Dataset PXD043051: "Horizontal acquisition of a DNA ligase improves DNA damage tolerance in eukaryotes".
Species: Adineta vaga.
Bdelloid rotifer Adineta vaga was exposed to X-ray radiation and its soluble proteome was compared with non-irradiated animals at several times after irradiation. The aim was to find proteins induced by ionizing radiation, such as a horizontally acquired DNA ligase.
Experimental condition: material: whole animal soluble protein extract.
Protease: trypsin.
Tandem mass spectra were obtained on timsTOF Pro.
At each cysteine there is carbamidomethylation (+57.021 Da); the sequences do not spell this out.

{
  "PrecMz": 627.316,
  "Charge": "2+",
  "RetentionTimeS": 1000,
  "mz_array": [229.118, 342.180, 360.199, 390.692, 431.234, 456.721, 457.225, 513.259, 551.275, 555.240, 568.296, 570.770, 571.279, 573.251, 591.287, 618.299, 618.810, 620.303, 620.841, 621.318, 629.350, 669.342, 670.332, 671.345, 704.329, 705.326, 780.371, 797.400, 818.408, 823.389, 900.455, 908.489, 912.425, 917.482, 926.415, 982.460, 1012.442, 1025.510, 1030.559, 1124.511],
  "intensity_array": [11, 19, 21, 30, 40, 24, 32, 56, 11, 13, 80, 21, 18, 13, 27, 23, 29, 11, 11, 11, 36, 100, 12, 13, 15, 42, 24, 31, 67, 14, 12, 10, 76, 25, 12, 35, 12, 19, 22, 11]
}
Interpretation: IDIDQTHAANR, 99%
Modifications: none; Calculated monoisotopic mass: 1252.6160 Da; Bonds covered: 8 of 10; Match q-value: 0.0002; Precursor neutral mass: 1252.617 Da
Assignments: 229.118: b_2, 360.199: y_3, 390.692: y_7-NH3²⁺, 431.234: y_4, 456.721: y_8²⁺, 457.225: b_4, 513.259: y_9²⁺, 551.275: y_5-NH3, 568.296: y_5, 570.770: y_10²⁺, 618.299: prec-H2O²⁺, 618.810: prec-NH3²⁺, 669.342: y_6, 780.371: y_7-NH3, 797.400: y_7, 823.389: b_7, 912.425: y_8, 1025.510: y_9